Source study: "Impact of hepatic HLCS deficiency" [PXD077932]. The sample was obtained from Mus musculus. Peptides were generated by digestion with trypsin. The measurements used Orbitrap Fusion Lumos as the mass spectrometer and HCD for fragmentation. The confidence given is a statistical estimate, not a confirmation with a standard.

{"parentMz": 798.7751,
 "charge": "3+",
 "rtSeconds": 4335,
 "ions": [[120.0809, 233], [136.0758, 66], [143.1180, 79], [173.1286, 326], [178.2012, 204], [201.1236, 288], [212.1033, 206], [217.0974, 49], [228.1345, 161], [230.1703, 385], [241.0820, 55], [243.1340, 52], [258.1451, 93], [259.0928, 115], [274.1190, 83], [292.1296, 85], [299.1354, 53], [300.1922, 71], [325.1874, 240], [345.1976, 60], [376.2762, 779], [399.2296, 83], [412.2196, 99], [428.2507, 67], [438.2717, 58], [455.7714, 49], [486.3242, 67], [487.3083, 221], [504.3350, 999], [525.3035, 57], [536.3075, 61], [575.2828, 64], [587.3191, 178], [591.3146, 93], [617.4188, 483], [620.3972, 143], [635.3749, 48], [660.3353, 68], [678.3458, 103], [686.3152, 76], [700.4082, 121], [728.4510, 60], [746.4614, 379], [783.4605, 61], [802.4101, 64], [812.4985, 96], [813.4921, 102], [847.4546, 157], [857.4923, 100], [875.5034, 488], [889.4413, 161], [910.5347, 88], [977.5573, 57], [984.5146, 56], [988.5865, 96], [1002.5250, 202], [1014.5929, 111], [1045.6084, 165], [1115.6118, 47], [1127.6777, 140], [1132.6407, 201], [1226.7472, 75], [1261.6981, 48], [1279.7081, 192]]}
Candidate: TVVQYSPNLIFSGIEEIQK[+229.1629]
P(correct): 0.99
Close rivals: n/a
Theoretical neutral mass: 2393.3045 Da | Error: -0.4 ppm | Share of listed intensity explained: 77% | From protein: Integrin alpha-1 (Itga1, Q3V3R4) | Species: Mus musculus
Peak assignments: [(120.0809, "imm. F"), (136.0758, "imm. Y"), (173.1286, "a2"), (201.1236, "b2"), (212.1033, "int. PN"), (228.1345, "int. VQ"), (230.1703, "whole tag"), (241.0820, "int. EE-H2O"), (243.1340, "int. IE"), (258.1451, "int. SGI"), (259.0928, "int. EE"), (292.1296, "int. QY"), (299.1354, "int. SPN"), (300.1922, "b3"), (325.1874, "int. PNL"), (376.2762, "y1"), (412.2196, "int. SPNL"), (428.2507, "b4"), (438.2717, "int. PNLI"), (486.3242, "y2-H2O"), (487.3083, "y2-NH3"), (504.3350, "y2"), (591.3146, "b5"), (617.4188, "y3"), (660.3353, "b6-H2O"), (678.3458, "b6"), (728.4510, "y4-H2O"), (746.4614, "y4"), (857.4923, "y5-H2O"), (875.5034, "y5"), (889.4413, "b8"), (984.5146, "b9-H2O"), (988.5865, "y6"), (1002.5250, "b9"), (1045.6084, "y7"), (1115.6118, "b10"), (1132.6407, "y8"), (1261.6981, "y9-H2O"), (1279.7081, "y9")]